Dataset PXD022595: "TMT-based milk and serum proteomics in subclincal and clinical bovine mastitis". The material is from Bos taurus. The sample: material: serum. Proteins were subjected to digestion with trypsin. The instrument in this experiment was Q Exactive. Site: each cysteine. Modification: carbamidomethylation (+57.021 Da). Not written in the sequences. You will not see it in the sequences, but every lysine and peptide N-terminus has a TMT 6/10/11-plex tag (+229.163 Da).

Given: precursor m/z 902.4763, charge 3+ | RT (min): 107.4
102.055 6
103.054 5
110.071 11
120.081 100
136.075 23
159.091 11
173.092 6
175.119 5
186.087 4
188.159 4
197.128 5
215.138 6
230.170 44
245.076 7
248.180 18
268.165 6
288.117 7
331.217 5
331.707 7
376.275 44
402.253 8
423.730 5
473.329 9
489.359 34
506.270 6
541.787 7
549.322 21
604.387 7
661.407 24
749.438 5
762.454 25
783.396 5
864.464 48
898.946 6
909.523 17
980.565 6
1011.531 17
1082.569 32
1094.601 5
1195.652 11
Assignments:
376.28	y1 +K
489.36	y2 +I
604.39	y3 +D
661.41	y4 +G
762.45	y5 +T
909.52	y6 +F
980.57	y7 +A
1094.60	y8 +N
331.22	b1 +T
402.25	b2 +A
549.32	b3 +F
749.44	b5 +IS
864.46	b6 +D
1011.53	b7 +F
1082.57	b8 +A
1195.65	b9 +I
173.09	int(TA)
186.09	int(NA)
197.13	int(IT-H2O)
215.14	int(IT)
245.08	int(DE)
288.12	int(TAD)
102.06	E immonium
120.08	F immonium
230.17	whole tag
Best candidate: TAFISDFAITADENAFTGDIK [99%]
Modifications: only the fixed ones | Molecular formula: C117[13C]8H191N25[15N]2O39 | Explained intensity: 79% | Protein: Inter-alpha-trypsin inhibitor heavy chain H1 (ITIH1, Q0VCM5) | Taxon: Bos taurus | Precursor neutral mass: 2704.407 Da